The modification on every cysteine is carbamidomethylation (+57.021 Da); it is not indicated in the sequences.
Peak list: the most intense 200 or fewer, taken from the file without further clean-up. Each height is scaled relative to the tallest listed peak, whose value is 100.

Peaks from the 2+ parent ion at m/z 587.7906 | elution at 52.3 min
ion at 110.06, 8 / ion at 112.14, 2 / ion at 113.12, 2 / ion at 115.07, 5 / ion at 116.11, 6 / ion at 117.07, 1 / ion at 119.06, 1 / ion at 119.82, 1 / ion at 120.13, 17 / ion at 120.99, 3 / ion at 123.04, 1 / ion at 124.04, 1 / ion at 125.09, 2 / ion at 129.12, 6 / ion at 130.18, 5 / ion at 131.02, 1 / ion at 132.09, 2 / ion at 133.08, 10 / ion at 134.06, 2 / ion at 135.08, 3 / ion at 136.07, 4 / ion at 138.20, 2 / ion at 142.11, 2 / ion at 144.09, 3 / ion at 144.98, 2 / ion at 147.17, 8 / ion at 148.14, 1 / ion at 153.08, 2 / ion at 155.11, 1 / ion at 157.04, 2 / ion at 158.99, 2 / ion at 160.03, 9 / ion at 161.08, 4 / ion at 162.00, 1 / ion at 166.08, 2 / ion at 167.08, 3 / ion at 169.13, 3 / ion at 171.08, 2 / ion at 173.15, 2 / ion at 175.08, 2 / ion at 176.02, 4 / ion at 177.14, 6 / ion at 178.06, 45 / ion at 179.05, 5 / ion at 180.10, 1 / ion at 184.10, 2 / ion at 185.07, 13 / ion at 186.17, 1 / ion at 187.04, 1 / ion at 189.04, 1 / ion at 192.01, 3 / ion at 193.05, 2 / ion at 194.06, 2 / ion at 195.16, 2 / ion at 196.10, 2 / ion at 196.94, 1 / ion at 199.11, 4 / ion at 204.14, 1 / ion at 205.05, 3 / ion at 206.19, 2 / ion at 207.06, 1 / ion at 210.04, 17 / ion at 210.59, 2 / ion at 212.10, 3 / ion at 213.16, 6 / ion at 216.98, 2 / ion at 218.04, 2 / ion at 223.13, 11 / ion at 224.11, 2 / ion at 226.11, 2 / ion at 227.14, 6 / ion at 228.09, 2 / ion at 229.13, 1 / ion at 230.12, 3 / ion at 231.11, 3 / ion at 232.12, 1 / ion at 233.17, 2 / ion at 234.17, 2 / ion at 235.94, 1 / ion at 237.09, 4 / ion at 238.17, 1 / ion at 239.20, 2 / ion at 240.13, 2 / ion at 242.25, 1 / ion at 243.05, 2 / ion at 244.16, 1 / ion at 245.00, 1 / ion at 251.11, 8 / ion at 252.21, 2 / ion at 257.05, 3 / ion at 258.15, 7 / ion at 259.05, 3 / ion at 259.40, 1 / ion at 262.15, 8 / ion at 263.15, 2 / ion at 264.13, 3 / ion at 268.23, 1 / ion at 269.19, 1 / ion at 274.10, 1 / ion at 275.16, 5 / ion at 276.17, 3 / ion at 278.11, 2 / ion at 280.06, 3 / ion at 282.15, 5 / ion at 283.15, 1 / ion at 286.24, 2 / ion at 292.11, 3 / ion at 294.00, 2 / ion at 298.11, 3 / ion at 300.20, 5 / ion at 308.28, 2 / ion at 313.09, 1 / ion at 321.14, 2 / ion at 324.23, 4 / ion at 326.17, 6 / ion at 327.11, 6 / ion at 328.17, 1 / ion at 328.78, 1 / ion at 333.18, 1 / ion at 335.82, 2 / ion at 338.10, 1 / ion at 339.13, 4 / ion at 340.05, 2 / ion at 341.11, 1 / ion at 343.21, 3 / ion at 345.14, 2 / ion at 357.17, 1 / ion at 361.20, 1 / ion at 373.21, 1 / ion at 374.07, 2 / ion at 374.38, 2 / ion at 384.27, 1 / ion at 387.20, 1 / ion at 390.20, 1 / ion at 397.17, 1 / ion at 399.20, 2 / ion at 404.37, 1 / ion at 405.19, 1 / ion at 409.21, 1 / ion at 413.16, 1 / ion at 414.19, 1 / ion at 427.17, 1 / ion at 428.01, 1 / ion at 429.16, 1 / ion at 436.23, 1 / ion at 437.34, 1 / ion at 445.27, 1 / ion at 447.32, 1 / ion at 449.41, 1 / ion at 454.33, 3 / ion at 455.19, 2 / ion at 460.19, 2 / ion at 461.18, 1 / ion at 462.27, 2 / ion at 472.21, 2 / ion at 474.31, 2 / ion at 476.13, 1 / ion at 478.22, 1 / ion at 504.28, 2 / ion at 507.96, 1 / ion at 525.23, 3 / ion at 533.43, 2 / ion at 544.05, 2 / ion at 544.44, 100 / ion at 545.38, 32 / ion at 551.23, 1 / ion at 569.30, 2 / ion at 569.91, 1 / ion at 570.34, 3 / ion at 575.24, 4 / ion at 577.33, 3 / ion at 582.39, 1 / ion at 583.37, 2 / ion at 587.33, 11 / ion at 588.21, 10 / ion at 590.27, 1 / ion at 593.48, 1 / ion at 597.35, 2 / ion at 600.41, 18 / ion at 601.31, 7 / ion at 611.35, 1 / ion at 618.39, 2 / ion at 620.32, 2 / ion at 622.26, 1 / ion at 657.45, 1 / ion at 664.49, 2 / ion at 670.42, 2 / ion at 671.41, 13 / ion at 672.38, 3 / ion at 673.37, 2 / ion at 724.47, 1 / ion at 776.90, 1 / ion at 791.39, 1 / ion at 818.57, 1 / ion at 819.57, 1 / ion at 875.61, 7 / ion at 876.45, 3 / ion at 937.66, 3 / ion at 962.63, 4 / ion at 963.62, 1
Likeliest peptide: DPSGFAPEVQK
Probability correct: 0.99
Mods: none
Formula: C52H79N13O18
Error: +0.0 ppm
Matched intensity: 17%
Bond coverage: 7 of 10
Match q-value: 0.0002
Observed mass: 1173.567 Da
Matched peaks: F immonium 120.13; y1-H2O 129.12; y1 147.17; a2 185.07; b2 213.16; y2 275.16; b3-H2O 282.15; b3 300.20; b4-H2O 339.13; y3 374.38; b6 575.24; y5-NH3 583.37; y5 600.41; y5 isotope 601.31; y6 671.41; y8 875.61; y8 isotope 876.45; y9 962.63; y9 isotope 963.62

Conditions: The proteins had been digested by trypsin. Frag. method: HCD. The fragment scans are low resolution (about ±0.5 m/z).